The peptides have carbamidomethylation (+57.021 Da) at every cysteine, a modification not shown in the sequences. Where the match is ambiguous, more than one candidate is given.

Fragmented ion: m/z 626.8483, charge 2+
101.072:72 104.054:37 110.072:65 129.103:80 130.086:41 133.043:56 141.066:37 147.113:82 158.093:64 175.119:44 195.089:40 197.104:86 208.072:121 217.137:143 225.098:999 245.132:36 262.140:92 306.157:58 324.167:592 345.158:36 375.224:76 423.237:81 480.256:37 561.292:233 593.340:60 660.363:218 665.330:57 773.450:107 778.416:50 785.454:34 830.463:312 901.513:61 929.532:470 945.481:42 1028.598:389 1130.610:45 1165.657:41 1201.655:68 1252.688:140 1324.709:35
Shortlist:
  SHVVGIVGELDK | confident, 99%
Theoretical neutral mass: 1251.6823 Da | Backbone bonds with an ion: 10 of 11 | Observed mass: 1251.682 Da | Order not fixed by the main ion series: G8-E9
Ion assignments: y1 (147.113), y2 (262.140), y3 (375.224), y5 (561.292), y6 (660.363), y7 (773.450), y8 (830.463), y9 (929.532), y10 (1028.598), y11 (1165.657), b2 (225.098), b3 (324.167), b4 (423.237), b5 (480.256), b6 (593.340), y1-H2O (129.103), y1-NH3 (130.086), b3-H2O (306.157), a2 (197.104), prec (1252.688), immonium H (110.072)

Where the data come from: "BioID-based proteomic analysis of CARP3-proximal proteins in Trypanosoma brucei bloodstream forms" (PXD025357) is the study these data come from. Material from Trypanosoma brucei was analysed. Sample conditions: material: cells; time: bloodstream form. The digesting enzyme was trypsin. The mass spectrometer used for acquisition was Q Exactive. These are deconvoluted peaks, so an ion of higher charge, the precursor included, can appear at its 1+ m/z.